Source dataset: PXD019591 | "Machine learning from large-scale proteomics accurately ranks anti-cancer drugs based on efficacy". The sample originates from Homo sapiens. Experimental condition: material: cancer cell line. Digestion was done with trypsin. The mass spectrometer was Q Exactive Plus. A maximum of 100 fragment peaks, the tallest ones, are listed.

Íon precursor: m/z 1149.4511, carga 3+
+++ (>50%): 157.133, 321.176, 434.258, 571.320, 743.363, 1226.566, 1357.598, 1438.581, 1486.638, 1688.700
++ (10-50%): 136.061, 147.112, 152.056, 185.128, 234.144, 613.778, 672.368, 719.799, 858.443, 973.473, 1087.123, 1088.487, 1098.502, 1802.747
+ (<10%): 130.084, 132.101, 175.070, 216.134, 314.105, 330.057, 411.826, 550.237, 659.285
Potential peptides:
1. ALESEGRPEEQMESDNC[+57.0215]S[+79.9663]GGDDDWTHLSSK 98%
Monoisotopic mass: 3445.3348 Da; Bond coverage: 18 of 29; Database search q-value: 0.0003; Protein: Sequestosome-1 (SQSTM1, Q13501); Taxon: Homo sapiens; Observed mass: 3445.331 Da; Residues the ladder does not order: A1-L2, E3-R7, P8-E10, S14-D15, C17-S18, G19-D21
Peak annotations: 147.112 y1 +K | 234.144 y2 +S | 321.176 y3 +S | 434.258 y4 +L | 571.320 y5 +H | 672.368 y6 +T | 858.443 y7 +W | 973.473 y8 +D | 1088.487 y9 +D | 659.285 y12^2 +GGD | 185.128 b2 +AL | 743.363 b7 | 1098.502 b10 +PEE | 1226.566 b11 +Q | 613.778 b11^2 | 1357.598 b12 +M | 1486.638 b13 +E | 1688.700 b15 +SD | 1802.747 b16 +N | 130.084 y1-NH3 | 216.134 y2-H2O | 157.133 a2 | 175.070 internal-SS